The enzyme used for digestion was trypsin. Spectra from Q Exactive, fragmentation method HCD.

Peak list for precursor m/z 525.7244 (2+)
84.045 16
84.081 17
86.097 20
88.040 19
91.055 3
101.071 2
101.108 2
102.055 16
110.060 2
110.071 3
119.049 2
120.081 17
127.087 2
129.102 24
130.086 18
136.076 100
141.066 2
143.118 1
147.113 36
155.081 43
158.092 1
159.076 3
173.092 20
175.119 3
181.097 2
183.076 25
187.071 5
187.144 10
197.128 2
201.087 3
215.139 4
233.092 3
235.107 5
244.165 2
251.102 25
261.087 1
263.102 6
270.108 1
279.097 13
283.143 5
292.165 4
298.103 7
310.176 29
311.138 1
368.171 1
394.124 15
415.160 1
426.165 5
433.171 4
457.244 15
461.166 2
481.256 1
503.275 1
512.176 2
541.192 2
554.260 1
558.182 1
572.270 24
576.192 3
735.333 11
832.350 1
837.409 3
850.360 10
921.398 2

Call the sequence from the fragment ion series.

The 2+ precursor ion, m/z 525.7244, has neutral mass 1049.434 Da.

y series | from C-terminus | start H2O + H+ (19.018):
y1 147.113: +128.095 = K
y2 310.176: +163.063 = Y
y3 457.244: +147.068 = F
y4 572.270: +115.026 = D
y5 735.333: +163.063 = Y
y6 850.360: +115.027 = D
y7 921.398: +71.038 = A
Delta (MH+ - last y): 129.04 = E

The peptide in the match is EADYDFYK, at 1049.434 Da by calculation.

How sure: firm
Peak assignments:
- imm(E-18), 84.045
- imm(K-17), 84.081
- imm(D), 88.040
- imm(K), 101.108
- a1, 102.055
- imm(F), 120.081
- y1-18, 129.102
- y1-17, 130.086
- imm(Y), 136.076
- y1, 147.113
- int AD-28, 159.076
- a2, 173.092
- b2-18, 183.076
- int AD, 187.071
- b2, 201.087
- int DF-28, 235.107
- int DY-28, 251.102
- int DF, 263.102
- int DY, 279.097
- int FY-28, 283.143
- y2-18, 292.165
- b3-18, 298.103
- y2, 310.176
- int FY, 311.138
- y5(2+), 368.171
- int DYD, 394.124
- int YDF, 426.165
- y3, 457.244
- b4-18, 461.166
- int DYDF, 541.192
- y4-18, 554.260
- y4, 572.270
- b5-18, 576.192
- y5, 735.333
- y6-18, 832.350
- y6, 850.360
- y7, 921.398